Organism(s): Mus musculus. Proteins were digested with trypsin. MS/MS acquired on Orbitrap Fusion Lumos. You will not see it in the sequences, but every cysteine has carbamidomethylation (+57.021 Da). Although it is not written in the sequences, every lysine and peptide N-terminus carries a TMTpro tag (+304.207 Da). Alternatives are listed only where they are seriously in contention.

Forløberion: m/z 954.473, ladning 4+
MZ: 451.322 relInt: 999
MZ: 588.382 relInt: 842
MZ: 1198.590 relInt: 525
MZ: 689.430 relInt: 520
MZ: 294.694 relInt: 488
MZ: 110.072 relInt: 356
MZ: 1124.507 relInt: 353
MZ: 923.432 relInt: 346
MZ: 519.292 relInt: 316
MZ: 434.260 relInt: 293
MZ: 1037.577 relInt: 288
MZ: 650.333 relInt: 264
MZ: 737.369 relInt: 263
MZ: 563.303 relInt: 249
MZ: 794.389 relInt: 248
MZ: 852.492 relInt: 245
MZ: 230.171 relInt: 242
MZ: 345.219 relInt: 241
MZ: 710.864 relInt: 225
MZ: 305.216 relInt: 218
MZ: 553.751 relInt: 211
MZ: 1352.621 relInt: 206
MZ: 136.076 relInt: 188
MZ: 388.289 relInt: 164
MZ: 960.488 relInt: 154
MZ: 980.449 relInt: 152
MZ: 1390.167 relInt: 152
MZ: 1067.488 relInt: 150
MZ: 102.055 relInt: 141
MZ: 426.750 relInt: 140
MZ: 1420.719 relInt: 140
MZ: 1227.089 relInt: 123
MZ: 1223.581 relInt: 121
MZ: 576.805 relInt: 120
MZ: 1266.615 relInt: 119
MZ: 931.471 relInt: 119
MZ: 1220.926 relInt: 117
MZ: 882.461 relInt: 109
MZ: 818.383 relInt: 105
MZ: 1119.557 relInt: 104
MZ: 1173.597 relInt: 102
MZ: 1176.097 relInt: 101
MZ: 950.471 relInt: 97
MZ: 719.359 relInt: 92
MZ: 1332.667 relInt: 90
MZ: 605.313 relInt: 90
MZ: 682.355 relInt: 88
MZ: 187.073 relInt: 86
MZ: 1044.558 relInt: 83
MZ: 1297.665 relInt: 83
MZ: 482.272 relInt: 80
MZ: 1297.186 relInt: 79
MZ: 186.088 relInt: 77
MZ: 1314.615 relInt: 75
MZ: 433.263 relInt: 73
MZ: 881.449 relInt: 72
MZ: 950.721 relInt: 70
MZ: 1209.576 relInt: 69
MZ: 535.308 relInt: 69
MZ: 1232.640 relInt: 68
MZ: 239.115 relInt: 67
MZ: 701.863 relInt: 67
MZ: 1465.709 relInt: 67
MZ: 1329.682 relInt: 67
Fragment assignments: 451.32 -> y1+, 588.38 -> y2+, 294.69 -> y2++, 689.43 -> y3+, 345.22 -> y3++, 852.49 -> y4+, 426.75 -> y4++, 1037.58 -> y6+, 519.29 -> y6++, 434.26 -> b1+, 563.30 -> b2+, 650.33 -> b3+, 737.37 -> b4+, 794.39 -> b5+, 923.43 -> b6+, 980.45 -> b7+, 1067.49 -> b8+, 1124.51 -> b9+, 1223.58 -> b10+, 1352.62 -> b11+, 1465.71 -> b12+, 960.49 -> b16++, 1198.59 -> b20++, 1227.09 -> b21++, 482.27 -> y5-NH3++, 701.86 -> y11-NH3++, 719.36 -> b4-H2O+, 1266.62 -> b22-H2O++, 535.31 -> a2+, 186.09 -> internal-AN, 187.07 -> internal-GE, 239.12 -> internal-TH, 102.06 -> E immonium, 110.07 -> H immonium, 136.08 -> Y immonium, 305.22 -> whole tag
Interpretation: EESSGEGSGVEILANRPYTDGPGGNGQYTHK
ID confidence: 90%
Modifications: only the fixed ones | Monoisotopic mass: 3813.8691 Da | Bonds covered: 20 of 30 | From protein: Membrane-associated phosphatidylinositol transfer protein 1 (Pitpnm1, O35954) | Residues: 31-61